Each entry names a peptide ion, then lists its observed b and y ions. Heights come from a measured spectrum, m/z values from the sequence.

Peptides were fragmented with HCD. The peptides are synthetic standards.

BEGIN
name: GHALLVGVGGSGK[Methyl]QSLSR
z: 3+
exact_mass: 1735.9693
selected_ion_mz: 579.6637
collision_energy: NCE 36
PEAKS
#1 {175.119, 90} (y1)
#2 {195.088, 1000} (b2)
#3 {262.151, 30} (y2)
#4 {266.125, 740} (b3)
#5 {375.235, 20} (y3)
#6 {379.209, 220} (b4)
#7 {395.233, 30} (y7++)
#8 {438.749, 40} (y8++)
#9 {462.267, 70} (y4)
#10 {467.259, 80} (y9++)
#11 {492.293, 120} (b5)
#12 {495.770, 360} (y10++)
#13 {545.304, 150} (y11++)
#14 {573.815, 750} (y12++)
#15 {590.326, 120} (y5)
#16 {591.361, 50} (b6)
#17 {623.349, 680} (y13++)
#18 {648.383, 40} (b7)
#19 {679.891, 390} (y14++)
#20 {732.436, 30} (y6)
#21 {736.433, 210} (y15++)
#22 {771.952, 240} (y16++)
#23 {789.458, 100} (y7)
#24 {876.490, 70} (y8)
#25 {933.511, 130} (y9)
#26 {990.533, 630} (y10)
#27 {1089.601, 110} (y11)
#28 {1146.623, 520} (y12)
#29 {1245.691, 140} (y13)
#30 {1358.775, 30} (y14)
END

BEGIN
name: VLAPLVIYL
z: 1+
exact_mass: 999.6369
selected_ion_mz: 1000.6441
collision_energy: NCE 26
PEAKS
#1 {213.160, 40} (b2)
#2 {284.197, 30} (b3)
#3 {295.165, 50} (y2)
#4 {381.250, 170} (b4)
#5 {408.249, 20} (y3)
#6 {494.334, 550} (b5)
#7 {593.402, 1000} (b6)
#8 {706.486, 680} (b7)
#9 {717.455, 580} (y6)
#10 {788.492, 130} (y7)
#11 {869.549, 170} (b8)
END

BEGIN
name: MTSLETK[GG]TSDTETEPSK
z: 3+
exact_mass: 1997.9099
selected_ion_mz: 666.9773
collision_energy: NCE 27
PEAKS
#1 {147.113, 80} (y1)
#2 {233.095, 600} (b2)
#3 {320.127, 80} (b3)
#4 {331.198, 870} (y3)
#5 {460.240, 110} (y4)
#6 {561.288, 250} (y5)
#7 {668.815, 180} (y11++)
#8 {690.330, 200} (y6)
#9 {719.339, 590} (y12++)
#10 {783.860, 350} (y13++)
#11 {791.378, 320} (y7)
#12 {840.402, 290} (y14++)
#13 {883.918, 1000} (y15++)
#14 {906.405, 380} (y8)
#15 {934.442, 880} (y16++)
#16 {993.437, 660} (y9)
#17 {1094.485, 610} (y10)
#18 {1336.623, 120} (y11)
#19 {1437.670, 130} (y12)
END

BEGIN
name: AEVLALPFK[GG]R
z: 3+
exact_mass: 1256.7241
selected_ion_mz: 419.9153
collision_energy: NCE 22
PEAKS
#1 {175.119, 20} (y1)
#2 {201.087, 260} (b2)
#3 {300.155, 110} (b3)
#4 {331.193, 1000} (y4++)
#5 {387.735, 90} (y5++)
#6 {413.239, 90} (b4)
#7 {417.257, 80} (y2)
#8 {423.253, 20} (y6++)
#9 {479.795, 60} (y7++)
#10 {484.277, 320} (b5)
#11 {529.329, 60} (y8++)
#12 {564.325, 180} (y3)
#13 {593.851, 10} (y9++)
#14 {597.361, 60} (b6)
#15 {661.378, 910} (y4)
#16 {774.462, 70} (y5)
#17 {845.499, 90} (y6)
END

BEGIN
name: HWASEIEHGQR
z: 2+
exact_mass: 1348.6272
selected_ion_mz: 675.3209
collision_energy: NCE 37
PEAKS
#1 {175.119, 160} (y1)
#2 {324.146, 610} (b2)
#3 {360.199, 60} (y3)
#4 {497.258, 320} (y4)
#5 {588.265, 50} (b10++)
#6 {626.300, 130} (y5)
#7 {724.341, 40} (b6)
#8 {739.385, 160} (y6)
#9 {853.384, 40} (b7)
#10 {868.427, 70} (y7)
#11 {955.459, 330} (y8)
#12 {1026.496, 1000} (y9)
#13 {1212.576, 480} (y10)
END

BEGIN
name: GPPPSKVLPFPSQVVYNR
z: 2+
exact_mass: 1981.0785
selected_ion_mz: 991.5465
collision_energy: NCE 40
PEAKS
#1 {155.081, 1000} (b2)
#2 {175.119, 190} (y1)
#3 {252.134, 300} (b3)
#4 {289.162, 50} (y2)
#5 {349.187, 70} (b4)
#6 {436.219, 30} (b5)
#7 {452.225, 70} (y3)
#8 {551.294, 70} (y4)
#9 {564.314, 30} (b6)
#10 {650.362, 60} (y5)
#11 {663.382, 50} (b7)
#12 {776.466, 60} (b8)
#13 {778.421, 30} (y6)
#14 {865.453, 30} (y7)
#15 {914.509, 40} (y16++)
#16 {962.505, 240} (y8)
#17 {1020.588, 30} (b10)
#18 {1109.574, 70} (y9)
#19 {1206.627, 990} (y10)
#20 {1319.711, 400} (y11)
#21 {1418.779, 240} (y12)
#22 {1546.874, 40} (y13)
#23 {1633.906, 70} (y14)
#24 {1730.959, 200} (y15)
#25 {1828.012, 180} (y16)
END